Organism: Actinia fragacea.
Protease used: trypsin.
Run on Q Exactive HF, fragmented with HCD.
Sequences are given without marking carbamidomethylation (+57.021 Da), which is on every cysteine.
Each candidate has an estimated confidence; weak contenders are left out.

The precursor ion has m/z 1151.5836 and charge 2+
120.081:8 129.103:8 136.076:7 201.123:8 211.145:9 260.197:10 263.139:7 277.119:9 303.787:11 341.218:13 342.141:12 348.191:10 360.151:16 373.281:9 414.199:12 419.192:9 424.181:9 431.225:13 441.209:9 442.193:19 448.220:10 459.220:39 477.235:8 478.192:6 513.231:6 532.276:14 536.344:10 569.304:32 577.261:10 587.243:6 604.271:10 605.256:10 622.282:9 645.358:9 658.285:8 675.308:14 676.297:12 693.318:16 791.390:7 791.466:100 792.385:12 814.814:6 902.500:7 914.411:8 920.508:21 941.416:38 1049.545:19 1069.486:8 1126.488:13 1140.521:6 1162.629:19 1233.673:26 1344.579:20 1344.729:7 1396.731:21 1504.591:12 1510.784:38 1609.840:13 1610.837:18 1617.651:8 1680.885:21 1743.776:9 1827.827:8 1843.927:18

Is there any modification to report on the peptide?
No, nothing to report.

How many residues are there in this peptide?
21 amino acid residues.

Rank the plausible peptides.
1) TGSNVYAVNYALEEPGTYILK (99%)

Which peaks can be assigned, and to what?
260.197 y2; 373.281 y3; 536.344 y4; 791.466 y7; 920.508 y8; 1049.545 y9; 1162.629 y10; 1233.673 y11; 1396.731 y12; 1510.784 y13; 1609.840 y14; 1680.885 y15; 1843.927 y16; 360.151 b4; 459.220 b5; 622.282 b6; 693.318 b7; 792.385 b8; 1069.486 b10; 1140.521 b11; 129.103 y1-H2O; 902.500 y8-H2O; 342.141 b4-H2O; 441.209 b5-H2O; 442.193 b5-NH3; 604.271 b6-H2O; 605.256 b6-NH3; 675.308 b7-H2O; 676.297 b7-NH3; 431.225 a5; 263.139 int. VY; 348.191 int. YAL; 419.192 int. PGTY; 448.220 int. NVYA; 477.235 int. YALE; 532.276 int. PGTYI; 645.358 int. PGTYIL; 136.076 imm(Y); 1610.837 y14 isotope

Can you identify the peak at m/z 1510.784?
m/z 1510.784 is labelled y13, which refers to the last 13 residues (NYALEEPGTYILK), charge 1+.